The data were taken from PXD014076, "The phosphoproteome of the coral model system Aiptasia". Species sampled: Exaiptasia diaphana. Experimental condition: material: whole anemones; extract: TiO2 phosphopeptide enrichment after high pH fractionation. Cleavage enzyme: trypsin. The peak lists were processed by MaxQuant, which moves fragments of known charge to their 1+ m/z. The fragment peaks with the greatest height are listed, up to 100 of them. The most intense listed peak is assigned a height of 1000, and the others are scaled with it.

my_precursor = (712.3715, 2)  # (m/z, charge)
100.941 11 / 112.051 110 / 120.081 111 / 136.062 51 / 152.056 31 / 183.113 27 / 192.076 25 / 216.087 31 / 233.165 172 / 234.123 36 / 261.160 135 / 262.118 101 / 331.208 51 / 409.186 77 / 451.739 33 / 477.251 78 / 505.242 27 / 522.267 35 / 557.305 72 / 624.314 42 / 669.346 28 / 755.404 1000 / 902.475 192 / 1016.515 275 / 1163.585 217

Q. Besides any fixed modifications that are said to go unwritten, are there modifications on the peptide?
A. Negative.

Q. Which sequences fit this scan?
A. LFFNFPTPEGVR
Confidence: 99%

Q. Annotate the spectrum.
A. F immonium at 120.081, a2+ at 233.165, int. FN-CO at 234.123, b2+ at 261.160, int. FN at 262.118, y3+ at 331.208, int. FFN at 409.186, y8++ at 451.739, b4-NH3+ at 505.242, b4+ at 522.267, y5+ at 557.305, b5+ at 669.346, y7+ at 755.404, y8+ at 902.475, y9+ at 1016.515, y10+ at 1163.585

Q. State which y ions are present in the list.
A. y3, y5, y7, y8, y9 and y10.

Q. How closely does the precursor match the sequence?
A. m/z calculated: 712.3721. Resulting error: -0.8 ppm.